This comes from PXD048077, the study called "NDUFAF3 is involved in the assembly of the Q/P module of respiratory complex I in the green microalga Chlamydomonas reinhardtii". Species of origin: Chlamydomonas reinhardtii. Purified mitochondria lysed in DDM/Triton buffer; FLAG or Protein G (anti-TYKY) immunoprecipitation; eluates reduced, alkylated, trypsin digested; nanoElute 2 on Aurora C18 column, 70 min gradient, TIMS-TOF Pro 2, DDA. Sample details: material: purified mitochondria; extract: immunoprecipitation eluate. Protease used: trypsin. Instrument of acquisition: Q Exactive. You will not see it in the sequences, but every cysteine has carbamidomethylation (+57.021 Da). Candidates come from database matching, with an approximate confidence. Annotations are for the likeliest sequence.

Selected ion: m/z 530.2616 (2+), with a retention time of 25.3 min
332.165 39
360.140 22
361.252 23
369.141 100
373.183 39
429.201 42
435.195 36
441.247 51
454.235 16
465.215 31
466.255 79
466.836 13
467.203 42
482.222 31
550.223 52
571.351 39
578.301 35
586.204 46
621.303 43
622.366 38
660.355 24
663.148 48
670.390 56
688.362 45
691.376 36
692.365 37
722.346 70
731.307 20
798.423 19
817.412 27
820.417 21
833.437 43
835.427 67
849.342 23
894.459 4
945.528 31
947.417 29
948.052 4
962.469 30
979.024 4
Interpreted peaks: b(3) 369.141, y(4) 465.215, b(4) 482.222, y(5) 578.301, y(6) 691.376, y(7) 820.417
Peptide: (pyro)-QQELIASCK (secure)
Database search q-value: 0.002
Neutral mass: 1058.509 Da